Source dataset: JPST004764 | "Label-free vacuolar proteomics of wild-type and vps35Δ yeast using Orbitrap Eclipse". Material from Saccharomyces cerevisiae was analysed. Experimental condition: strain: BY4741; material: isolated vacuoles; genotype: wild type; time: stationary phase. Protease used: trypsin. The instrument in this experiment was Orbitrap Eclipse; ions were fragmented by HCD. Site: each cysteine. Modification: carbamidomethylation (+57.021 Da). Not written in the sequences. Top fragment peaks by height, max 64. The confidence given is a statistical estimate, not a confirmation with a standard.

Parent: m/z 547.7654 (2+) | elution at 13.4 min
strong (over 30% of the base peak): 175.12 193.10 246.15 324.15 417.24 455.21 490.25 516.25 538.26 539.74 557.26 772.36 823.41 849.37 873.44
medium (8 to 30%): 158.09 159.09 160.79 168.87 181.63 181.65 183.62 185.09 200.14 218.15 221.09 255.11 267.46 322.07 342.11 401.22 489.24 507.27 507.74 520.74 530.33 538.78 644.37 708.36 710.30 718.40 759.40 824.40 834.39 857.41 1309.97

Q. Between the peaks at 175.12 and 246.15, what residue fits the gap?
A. Peak-to-peak difference 71.03; matches alanine (A), residue mass 71.04.

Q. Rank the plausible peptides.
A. DRLGDYEAR - 99%

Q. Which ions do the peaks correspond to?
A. y8 2+ (490.25), y2 (246.15), y4 (538.26), b5 (557.26), b7 (849.37), y1 (175.12), b2-NH3 (255.11), y6 (710.30), y1-NH3 (158.09)

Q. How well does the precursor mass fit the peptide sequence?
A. The theoretical value, m/z 547.7649, yields a relative error of +0.9 ppm.

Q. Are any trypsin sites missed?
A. missed=1; after R2.